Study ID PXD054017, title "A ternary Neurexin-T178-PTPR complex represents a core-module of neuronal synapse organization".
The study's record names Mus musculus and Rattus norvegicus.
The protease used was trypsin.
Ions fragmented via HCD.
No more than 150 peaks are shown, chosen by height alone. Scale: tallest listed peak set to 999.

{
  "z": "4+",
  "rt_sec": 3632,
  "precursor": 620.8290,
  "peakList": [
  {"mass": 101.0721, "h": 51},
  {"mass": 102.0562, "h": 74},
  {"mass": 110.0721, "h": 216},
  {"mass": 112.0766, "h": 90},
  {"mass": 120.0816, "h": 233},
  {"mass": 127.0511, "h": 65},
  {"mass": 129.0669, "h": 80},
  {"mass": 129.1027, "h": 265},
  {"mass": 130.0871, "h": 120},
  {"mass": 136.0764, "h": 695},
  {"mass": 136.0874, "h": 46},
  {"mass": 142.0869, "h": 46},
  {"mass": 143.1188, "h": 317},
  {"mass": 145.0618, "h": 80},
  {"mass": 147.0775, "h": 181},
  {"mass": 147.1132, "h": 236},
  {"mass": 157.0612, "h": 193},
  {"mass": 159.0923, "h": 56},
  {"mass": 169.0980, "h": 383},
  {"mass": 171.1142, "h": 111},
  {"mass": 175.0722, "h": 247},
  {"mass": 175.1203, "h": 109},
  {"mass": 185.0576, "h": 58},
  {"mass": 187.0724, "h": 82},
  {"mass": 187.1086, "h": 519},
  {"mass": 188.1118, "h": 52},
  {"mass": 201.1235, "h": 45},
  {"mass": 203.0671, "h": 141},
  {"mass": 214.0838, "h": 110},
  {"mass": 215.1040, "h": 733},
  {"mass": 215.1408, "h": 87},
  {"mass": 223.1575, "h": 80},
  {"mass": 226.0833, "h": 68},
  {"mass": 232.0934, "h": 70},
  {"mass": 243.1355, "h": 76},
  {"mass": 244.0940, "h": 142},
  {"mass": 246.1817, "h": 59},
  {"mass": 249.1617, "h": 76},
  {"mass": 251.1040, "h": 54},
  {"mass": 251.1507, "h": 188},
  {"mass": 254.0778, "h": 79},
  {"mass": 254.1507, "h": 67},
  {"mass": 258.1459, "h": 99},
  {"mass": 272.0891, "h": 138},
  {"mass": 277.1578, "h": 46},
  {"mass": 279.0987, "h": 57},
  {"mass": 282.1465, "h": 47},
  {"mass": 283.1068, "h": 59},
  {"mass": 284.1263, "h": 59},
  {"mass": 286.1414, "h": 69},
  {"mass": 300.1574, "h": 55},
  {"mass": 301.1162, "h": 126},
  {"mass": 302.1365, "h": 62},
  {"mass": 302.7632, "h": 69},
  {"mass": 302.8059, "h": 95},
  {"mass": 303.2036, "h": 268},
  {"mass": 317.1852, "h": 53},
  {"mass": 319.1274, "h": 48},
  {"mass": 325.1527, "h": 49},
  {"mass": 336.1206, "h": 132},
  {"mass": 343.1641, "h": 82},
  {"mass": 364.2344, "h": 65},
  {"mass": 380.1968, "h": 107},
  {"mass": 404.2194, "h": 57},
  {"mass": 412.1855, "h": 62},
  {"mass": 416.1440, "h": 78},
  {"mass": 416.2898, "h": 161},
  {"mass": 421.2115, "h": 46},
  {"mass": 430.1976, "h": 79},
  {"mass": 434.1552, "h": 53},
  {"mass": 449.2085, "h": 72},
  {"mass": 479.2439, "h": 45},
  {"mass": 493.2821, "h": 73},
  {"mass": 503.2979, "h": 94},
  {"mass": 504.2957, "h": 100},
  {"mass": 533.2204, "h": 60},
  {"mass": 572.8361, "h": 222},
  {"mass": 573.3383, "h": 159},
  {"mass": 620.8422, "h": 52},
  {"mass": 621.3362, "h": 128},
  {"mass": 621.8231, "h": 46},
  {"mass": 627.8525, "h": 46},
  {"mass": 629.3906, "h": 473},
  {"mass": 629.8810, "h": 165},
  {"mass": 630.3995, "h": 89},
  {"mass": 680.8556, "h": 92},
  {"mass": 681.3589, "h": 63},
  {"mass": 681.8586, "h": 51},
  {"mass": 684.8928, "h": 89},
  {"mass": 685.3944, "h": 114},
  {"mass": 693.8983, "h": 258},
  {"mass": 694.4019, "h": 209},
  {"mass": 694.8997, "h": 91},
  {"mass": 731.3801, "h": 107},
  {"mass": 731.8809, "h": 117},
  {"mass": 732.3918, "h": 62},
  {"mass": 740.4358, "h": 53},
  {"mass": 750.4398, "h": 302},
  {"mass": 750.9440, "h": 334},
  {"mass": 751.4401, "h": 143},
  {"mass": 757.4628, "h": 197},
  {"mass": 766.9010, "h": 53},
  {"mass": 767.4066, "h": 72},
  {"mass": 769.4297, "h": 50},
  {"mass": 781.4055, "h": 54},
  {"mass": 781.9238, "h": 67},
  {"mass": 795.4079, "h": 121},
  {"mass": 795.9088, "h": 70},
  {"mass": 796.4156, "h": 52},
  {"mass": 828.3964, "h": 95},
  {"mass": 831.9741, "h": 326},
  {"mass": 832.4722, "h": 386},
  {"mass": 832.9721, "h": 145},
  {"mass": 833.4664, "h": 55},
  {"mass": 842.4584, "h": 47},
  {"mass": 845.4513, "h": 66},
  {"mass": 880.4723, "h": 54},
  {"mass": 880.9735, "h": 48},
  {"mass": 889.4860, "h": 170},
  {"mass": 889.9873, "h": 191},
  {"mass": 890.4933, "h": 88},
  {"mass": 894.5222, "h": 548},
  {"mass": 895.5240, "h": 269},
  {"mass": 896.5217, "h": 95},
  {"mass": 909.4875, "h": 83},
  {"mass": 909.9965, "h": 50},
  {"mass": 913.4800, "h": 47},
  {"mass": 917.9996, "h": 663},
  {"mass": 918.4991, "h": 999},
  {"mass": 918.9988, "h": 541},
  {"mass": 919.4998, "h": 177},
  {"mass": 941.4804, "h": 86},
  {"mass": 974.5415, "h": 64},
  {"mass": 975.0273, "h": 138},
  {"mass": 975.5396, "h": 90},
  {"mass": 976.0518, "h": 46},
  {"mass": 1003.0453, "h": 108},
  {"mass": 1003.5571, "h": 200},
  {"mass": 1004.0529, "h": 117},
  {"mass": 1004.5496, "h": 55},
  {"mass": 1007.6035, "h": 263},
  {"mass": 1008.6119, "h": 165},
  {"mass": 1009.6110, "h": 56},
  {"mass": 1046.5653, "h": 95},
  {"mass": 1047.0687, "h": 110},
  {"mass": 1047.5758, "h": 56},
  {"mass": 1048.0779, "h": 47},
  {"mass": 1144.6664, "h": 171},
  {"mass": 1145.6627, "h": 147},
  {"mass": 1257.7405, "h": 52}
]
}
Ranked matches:
#1 VDSSSGLGDYLELHIHQGK[Formyl]IGVK (90%)
Modifications: formylation on K19 | Elemental formula: C109H174N30O36 | Theoretical neutral mass: 2479.2707 Da | Precursor mass error: +6.5 ppm | Cleavages seen: 20 of 22 | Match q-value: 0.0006 | Precursor neutral mass: 2479.287 Da | Order taken from the database: V1-D2, G18-K19
Fragment matches:
- 101.0721: imm Q
- 102.0562: imm E
- 110.0721: imm H
- 127.0511: SG-H2O internal
- 129.1027: y1-H2O
- 130.0871: y1-NH3
- 136.0764: imm Y
- 143.1188: GL-CO internal
- 145.0618: SG internal
- 147.0775: SS-CO internal
- 147.1132: y1
- 157.0612: SS-H2O internal
- 171.1142: GL internal
- 175.0722: SS internal
- 185.0576: DS-H2O internal
- 187.1086: a2
- 188.1118: a2 13C
- 203.0671: DS internal
- 214.0838: SSG-H2O internal
- 215.1040: b2
- 215.1408: LE-CO internal
- 223.1575: LH-CO internal
- 232.0934: SSG internal
- 243.1355: LE internal
- 246.1817: y2
- 249.1617: YL-CO internal
- 251.1040: DY-CO internal
- 251.1507: LH internal
- 258.1459: SGL internal
- 277.1578: YL internal
- 279.0987: DY internal
- 284.1263: b3-H2O
- 286.1414: LGD internal
- 302.1365: b3
- 303.2036: y3
- 319.1274: SSSG internal
- 336.1206: GDY internal
- 343.1641: GLGD internal
- 364.2344: LHI internal
- 380.1968: ELH internal
- 416.2898: y4
- 493.2821: LELH internal
- 533.2204: b6
- 572.8361: y10^2+
- 573.3383: y10^2+ 13C
- 629.3906: y6
- 630.3995: y6 13C
- 684.8928: y12-H2O^2+
- 685.3944: y12-NH3^2+
- 693.8983: y12^2+
- 694.4019: y12^2+ 13C
- 694.8997: y12^2+ 13C2
- 740.4358: y7-NH3
- 750.4398: y13^2+
- 750.9440: y13^2+ 13C
- 751.4401: y13^2+ 13C2
- 757.4628: y7
- 831.9741: y14^2+
- 832.4722: y14^2+ 13C
- 832.9721: y14^2+ 13C2
- 833.4664: y14^2+ 13C3
- 880.4723: y15-H2O^2+
- 880.9735: y15-H2O^2+ 13C
- 889.4860: y15^2+
- 889.9873: y15^2+ 13C
- 890.4933: y15^2+ 13C2
- 894.5222: y8
- 895.5240: y8 13C
- 896.5217: y8 13C2
- 909.4875: y16-NH3^2+
- 909.9965: y16-NH3^2+ 13C
- 917.9996: y16^2+
- 918.4991: y16^2+ 13C
- 918.9988: y16^2+ 13C2
- 919.4998: y16^2+ 13C3
- 974.5415: y17^2+
- 1003.0453: y18^2+
- 1007.6035: y9
- 1008.6119: y9 13C
- 1009.6110: y9 13C2
- 1046.5653: y19^2+
- 1047.0687: y19^2+ 13C
- 1047.5758: y19^2+ 13C2
- 1048.0779: y19^2+ 13C3
- 1144.6664: y10
- 1145.6627: y10 13C
- 1257.7405: y11